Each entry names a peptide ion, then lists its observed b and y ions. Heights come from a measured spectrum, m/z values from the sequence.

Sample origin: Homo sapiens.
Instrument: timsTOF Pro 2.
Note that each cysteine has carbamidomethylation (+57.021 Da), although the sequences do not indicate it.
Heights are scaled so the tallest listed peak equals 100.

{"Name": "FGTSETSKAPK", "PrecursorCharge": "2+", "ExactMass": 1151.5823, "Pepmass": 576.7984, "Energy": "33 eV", "Mz": [205.097, 244.166, 306.145, 315.203, 443.298, 530.330, 623.267, 631.377, 760.420, 838.394, 847.452, 909.431, 948.500, 1005.521], "height": [97, 100, 62, 50, 45, 37, 59, 81, 79, 20, 26, 41, 73, 88], "ann": ["b2", "y2", "b3", "y3", "y4", "y5", "b6", "y6", "y7", "b8", "y8", "b9", "y9", "y10"]}

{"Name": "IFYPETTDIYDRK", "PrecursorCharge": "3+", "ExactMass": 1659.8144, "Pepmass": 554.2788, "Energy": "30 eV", "Mz": [261.160, 303.214, 418.241, 424.223, 506.259, 570.780, 581.304, 619.307, 650.318, 694.388, 700.838, 774.372, 809.415, 852.414, 910.463, 967.441, 1011.511, 1140.553, 1237.606], "height": [29, 18, 38, 54, 14, 63, 41, 76, 26, 41, 100, 42, 46, 29, 77, 34, 35, 28, 25], "ann": ["b2", "y2", "y3", "b3", "y8^2", "y9^2", "y4", "y10^2", "b5", "y5", "y11^2", "y12^2", "y6", "b7", "y7", "b8", "y8", "y9", "y10"]}

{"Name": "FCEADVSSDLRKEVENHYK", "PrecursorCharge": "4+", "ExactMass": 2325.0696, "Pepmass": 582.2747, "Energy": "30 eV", "Mz": [308.106, 310.176, 437.149, 508.186, 601.817, 623.213, 658.359, 690.321, 715.873, 722.281, 759.389, 769.351, 789.389, 802.905, 852.439, 909.953, 918.432, 945.471, 1009.993, 1011.372, 1124.456], "height": [52, 40, 62, 16, 39, 80, 50, 19, 54, 21, 62, 53, 45, 100, 59, 36, 29, 58, 46, 46, 23], "ann": ["b2", "y2", "b3", "b4", "y9^2", "b5", "y10^2", "y5", "y11^2", "b6", "y12^2", "b13^2", "y6", "y13^2", "y14^2", "y15^2", "y7", "y16^2", "y17^2", "b9", "b10"]}

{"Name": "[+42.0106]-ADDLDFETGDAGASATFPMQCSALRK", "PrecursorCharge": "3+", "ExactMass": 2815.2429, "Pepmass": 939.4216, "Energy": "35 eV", "Mz": [303.214, 344.109, 367.703, 431.732, 457.193, 545.778, 572.220, 619.313, 719.288, 748.871, 812.900, 848.331, 848.419, 934.443, 949.379, 984.967, 1049.488, 1090.550, 1121.427, 1123.022, 1180.536, 1237.618, 1624.793], "height": [33, 37, 50, 58, 65, 47, 49, 52, 27, 47, 36, 38, 17, 34, 35, 34, 100, 33, 19, 40, 32, 24, 20], "ann": ["y2", "b3", "y6^2", "y7^2", "b4", "y9^2", "b5", "y10^2", "b6", "y13^2", "y15^2", "b7", "y16^2", "y18^2", "b8", "y19^2", "y20^2", "y9", "b10", "y21^2", "y22^2", "y10", "y15"]}

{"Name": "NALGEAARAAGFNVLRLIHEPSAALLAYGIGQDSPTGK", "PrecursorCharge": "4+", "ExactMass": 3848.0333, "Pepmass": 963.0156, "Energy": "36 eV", "Mz": [402.235, 489.267, 604.294, 653.836, 671.847, 710.378, 732.352, 789.374, 902.458, 959.479, 1006.508, 1052.574, 1122.543, 1193.580, 1215.654, 1272.196, 1306.664, 1328.738, 1364.256, 1419.748, 1445.788], "height": [36, 32, 64, 64, 14, 35, 79, 93, 50, 92, 82, 50, 100, 45, 45, 47, 44, 23, 37, 6, 29], "ann": ["y4", "y5", "y6", "y13^2", "b14^2", "y14^2", "y7", "y8", "y9", "y10", "y20^2", "b20^2", "y11", "y12", "b24^2", "b25^2", "y13", "b26^2", "b27^2", "y14", "b28^2"]}